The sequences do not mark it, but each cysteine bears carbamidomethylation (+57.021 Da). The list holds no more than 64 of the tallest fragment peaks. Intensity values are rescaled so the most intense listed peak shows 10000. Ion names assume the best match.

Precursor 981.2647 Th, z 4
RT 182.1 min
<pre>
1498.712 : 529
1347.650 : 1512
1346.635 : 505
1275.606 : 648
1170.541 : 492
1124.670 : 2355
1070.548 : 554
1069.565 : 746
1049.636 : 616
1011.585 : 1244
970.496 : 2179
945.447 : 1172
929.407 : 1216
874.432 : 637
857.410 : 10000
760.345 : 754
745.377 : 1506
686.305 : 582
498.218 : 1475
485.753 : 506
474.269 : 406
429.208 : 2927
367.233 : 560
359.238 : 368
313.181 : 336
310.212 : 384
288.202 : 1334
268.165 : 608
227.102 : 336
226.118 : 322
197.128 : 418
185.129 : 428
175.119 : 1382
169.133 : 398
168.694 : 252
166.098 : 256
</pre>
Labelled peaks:
  169.133 internal-PV-CO
  175.119 y1
  185.129 b2
  197.128 internal-PV
  227.102 internal-PE
  268.165 internal-GIP
  288.202 y2
  310.212 internal-IPV
  359.238 y3
  367.233 internal-GIPV
  429.208 y8 2+
  474.269 y4
  485.753 y9 2+
  498.218 internal-PEGVD
  686.305 y6-NH3
  760.345 y7
  857.410 y8
  970.496 y9
  1011.585 b10
  1069.565 y10
  1070.548 y31 3+
  1124.670 b11
  1347.650 y12
Rank 1: IAITEANKLGIPVIGVVDTNSSPEGVDYVIPGNDDAIR (prob. 90%)
Modified residues: none; Formula: C172H281N45O59; Precursor error: -1.9 ppm; Explained intensity: 79%; Bonds covered: 13 of 37; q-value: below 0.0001; From protein: Small ribosomal subunit protein uS2 (rpsB, O82850); Protein positions: 171-208; Protein's organism: Pseudomonas aeruginosa; Precursor neutral mass: 3921.030 Da; Residues whose order the peaks leave open: I1-A2, I3-N7, K8-G10, P12-V26, D27-Y28, G32-D34

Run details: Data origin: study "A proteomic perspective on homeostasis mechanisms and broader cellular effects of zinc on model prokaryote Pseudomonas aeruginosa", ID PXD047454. Sample species: Pseudomonas aeruginosa PAO1. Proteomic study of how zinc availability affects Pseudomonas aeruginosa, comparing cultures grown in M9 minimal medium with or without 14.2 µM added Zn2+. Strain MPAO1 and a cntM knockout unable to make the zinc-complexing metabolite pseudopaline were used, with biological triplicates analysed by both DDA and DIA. Peptides were produced with trypsin as the protease. Note that the instrument was Q Exactive.